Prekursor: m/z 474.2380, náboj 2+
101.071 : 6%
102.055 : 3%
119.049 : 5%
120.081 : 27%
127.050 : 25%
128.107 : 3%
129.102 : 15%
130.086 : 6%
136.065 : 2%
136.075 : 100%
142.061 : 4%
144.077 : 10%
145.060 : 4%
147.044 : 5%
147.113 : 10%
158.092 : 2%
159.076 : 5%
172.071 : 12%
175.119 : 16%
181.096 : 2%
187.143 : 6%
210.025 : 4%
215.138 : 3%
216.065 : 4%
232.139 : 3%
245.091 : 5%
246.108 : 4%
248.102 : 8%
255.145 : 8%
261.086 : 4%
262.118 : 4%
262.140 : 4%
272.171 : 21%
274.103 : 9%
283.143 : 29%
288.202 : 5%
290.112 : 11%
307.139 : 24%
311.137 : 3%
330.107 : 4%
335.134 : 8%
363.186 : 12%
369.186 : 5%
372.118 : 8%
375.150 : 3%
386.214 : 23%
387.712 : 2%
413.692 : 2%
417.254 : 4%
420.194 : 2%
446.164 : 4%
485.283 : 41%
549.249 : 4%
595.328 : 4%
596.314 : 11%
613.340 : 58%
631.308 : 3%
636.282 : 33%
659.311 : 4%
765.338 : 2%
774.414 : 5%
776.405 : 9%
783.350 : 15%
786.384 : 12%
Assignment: [Carbamidomethyl]-NYQVNPR
Confidence in the match: very likely
Modifications: carbamidomethylation on the N-terminus; Chemical formula: C40H62N14O13; Precursor mass error: -0.7 ppm; Cleavages seen: 6 of 6; Source protein: V-type proton ATPase subunit B (vatB, Q76NU1); Protein positions: 14-20; Observed mass: 946.461 Da
Peaks accounted for: 101.071 (Q immonium), 136.075 (Y immonium), 144.077 (a1), 158.092 (y1-NH3), 172.071 (b1), 175.119 (y1), 255.145 (y2-NH3), 272.171 (y2), 307.139 (a2), 335.134 (b2), 369.186 (y3-NH3), 386.214 (y3), 446.164 (b3-NH3), 485.283 (y4), 596.314 (y5-NH3), 613.340 (y5), 776.405 (y6)

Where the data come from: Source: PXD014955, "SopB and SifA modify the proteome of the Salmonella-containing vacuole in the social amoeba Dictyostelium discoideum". Organisms in this study: Dictyostelium discoideum and Salmonella enterica subsp. enterica serovar Typhimurium str. 14028S. Experimental condition: fraction: gel slice 5. enzyme=trypsin. MS2 spectra: HCD, acquired on Q Exactive.